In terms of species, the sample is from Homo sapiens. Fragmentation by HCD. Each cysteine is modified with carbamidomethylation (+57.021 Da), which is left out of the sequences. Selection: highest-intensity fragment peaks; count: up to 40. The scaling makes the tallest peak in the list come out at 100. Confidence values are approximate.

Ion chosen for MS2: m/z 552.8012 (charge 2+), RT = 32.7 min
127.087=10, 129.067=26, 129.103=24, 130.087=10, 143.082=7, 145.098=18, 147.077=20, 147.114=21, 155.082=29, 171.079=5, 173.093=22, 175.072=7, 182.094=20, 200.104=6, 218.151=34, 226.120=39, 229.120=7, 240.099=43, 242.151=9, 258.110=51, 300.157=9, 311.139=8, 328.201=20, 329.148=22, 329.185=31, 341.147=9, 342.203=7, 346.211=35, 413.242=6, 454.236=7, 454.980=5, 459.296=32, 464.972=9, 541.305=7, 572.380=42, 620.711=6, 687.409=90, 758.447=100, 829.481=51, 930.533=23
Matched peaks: 758.447: y7, 687.409: y6, 829.481: y8, 258.110: b3-H2O, 572.380: y5, 346.211: y3, 218.151: y2, 459.296: y4, 329.185: y3-NH3, 155.082: TA-H2O internal, 129.103: y1-H2O, 930.533: y9, 329.148: b4-H2O, 173.093: TA internal, 147.114: y1, 328.201: y3-H2O, 147.077: a2, 145.098: TA-CO internal, 130.087: y1-NH3, 242.151: LQ internal, 300.157: ADL internal, 175.072: b2, 342.203: DLL internal, 229.120: DL internal, 143.082: AA internal, 413.242: ADLL internal, 200.104: QA internal
ID: SSTAADLLQAK, almost certain, 99%
PTMs: none
Monoisotopic mass: 1103.5823 Da
Precursor error: +5.1 ppm
Cleavages seen: 9 of 10
From protein: A-kinase anchor protein 9 (AKAP9, Q99996)
Residues: 257-267
Species: Homo sapiens
Stretches of unproven order: none